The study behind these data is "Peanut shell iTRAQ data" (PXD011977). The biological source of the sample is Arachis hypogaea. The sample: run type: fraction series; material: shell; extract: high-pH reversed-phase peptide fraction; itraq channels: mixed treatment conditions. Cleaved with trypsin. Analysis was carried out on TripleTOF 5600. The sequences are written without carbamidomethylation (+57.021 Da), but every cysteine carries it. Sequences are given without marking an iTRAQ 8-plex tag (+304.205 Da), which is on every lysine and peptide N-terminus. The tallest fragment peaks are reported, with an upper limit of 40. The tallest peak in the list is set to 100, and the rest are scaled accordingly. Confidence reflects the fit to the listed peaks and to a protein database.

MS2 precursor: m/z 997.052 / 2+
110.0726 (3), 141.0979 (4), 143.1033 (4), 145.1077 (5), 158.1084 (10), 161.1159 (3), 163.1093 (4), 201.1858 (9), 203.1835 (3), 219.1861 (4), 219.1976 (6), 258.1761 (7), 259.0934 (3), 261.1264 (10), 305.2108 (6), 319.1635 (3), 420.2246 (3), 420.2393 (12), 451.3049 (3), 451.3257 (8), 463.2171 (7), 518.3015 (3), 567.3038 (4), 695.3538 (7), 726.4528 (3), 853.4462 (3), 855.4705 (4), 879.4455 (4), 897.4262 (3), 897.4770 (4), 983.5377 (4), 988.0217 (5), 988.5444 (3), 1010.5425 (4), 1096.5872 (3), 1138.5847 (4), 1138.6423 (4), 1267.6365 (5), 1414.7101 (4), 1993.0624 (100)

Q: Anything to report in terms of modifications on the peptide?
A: No, none to report.

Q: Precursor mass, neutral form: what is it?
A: 1992.089 Da = 2 × (m/z − 1.00728).

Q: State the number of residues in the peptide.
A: Residues: 11.

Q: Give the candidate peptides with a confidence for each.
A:
  DFQTTLQEFQK (prob. 0.99)

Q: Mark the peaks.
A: whole tag 305.2108, b1 420.2393, y1 451.3257, b2 567.3038, b3 695.3538, y3 726.4528, b5-H2O 879.4455, b5 897.4770, y5 983.5377, prec-H2O²⁺ 988.0217, prec-NH3²⁺ 988.5444, b6 1010.5425, b7 1138.5847, b8 1267.6365, b9 1414.7101

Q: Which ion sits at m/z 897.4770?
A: m/z 897.4770 is identified as b5, representing the first 5 residues (DFQTT), charge 1+.

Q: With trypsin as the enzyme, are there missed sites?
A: No missed sites.

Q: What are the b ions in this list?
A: b1, b2, b3, b5, b6, b7, b8 and b9.

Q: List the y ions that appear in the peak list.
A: y1, y3 and y5.